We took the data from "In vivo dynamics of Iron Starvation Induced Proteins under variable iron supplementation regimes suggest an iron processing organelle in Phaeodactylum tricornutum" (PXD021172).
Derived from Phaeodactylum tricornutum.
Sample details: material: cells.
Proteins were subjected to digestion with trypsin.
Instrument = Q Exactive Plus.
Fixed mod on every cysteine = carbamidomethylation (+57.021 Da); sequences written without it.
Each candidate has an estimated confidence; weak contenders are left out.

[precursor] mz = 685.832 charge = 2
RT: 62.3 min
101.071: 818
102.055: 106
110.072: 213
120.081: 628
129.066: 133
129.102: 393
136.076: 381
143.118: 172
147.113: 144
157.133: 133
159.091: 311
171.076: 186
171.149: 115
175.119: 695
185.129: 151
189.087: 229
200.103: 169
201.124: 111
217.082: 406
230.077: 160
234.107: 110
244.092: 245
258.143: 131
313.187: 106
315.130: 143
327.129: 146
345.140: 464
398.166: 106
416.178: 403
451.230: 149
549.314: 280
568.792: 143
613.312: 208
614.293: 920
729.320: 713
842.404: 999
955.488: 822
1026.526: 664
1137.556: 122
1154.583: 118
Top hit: TDQALLDYFER (0.99)
Modifications: none; Molecular formula: C61H91N15O21; Calculated monoisotopic mass: 1369.6514 Da; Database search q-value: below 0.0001; Protein: CSC1/OSCA1-like N-terminal transmembrane domain-containing protein (PTTT1_LOCUS23289, A0A8J9SW76); Residues: 204-214; Protein's organism: Phaeodactylum tricornutum
Labelled peaks: 101.071 -> imm Q, 102.055 -> imm E, 120.081 -> imm F, 136.076 -> imm Y, 157.133 -> internal AL-CO, 175.119 -> y(1), 185.129 -> internal AL, 189.087 -> a(2), 200.103 -> internal QA, 217.082 -> b(2), 244.092 -> internal DQ, 313.187 -> internal QAL, 315.130 -> internal DQA, 327.129 -> b(3)-H2O, 345.140 -> b(3), 398.166 -> b(4)-H2O, 416.178 -> b(4), 451.230 -> y(3), 568.792 -> y(9)-H2O++, 614.293 -> y(4), 729.320 -> y(5), 842.404 -> y(6), 955.488 -> y(7), 1026.526 -> y(8), 1137.556 -> y(9)-NH3, 1154.583 -> y(9)